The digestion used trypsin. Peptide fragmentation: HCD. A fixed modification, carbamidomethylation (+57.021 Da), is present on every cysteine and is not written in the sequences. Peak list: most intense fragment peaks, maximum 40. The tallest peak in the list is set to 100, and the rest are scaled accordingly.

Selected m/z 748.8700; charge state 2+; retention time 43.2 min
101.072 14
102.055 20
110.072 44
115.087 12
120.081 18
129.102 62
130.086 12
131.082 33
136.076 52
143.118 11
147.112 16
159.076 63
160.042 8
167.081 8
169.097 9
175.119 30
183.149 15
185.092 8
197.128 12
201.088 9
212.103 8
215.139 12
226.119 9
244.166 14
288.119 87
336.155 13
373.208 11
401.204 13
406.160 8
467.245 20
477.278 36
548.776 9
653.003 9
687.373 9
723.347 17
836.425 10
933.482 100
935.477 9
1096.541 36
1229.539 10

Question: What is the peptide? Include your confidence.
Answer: SAEIYPIMDKSSR
Assignment confidence: probable
Could also be: none found

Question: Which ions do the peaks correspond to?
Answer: 933.482 is y8, 288.119 is b3, 159.076 is b2, 136.076 is immonium Y, 1096.541 is y9, 477.278 is y4, 131.082 is a2, 175.119 is y1, 102.055 is immonium E, 467.245 is y8++, 723.347 is y6, 401.204 is b4, 373.208 is a4, 836.425 is y7, 548.776 is y9++, 201.088 is internal-AE

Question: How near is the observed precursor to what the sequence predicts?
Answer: Theory gives m/z 748.8743; the error is then -5.8 ppm.

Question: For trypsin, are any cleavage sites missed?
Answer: The chain stayed uncut after K10, which makes 1.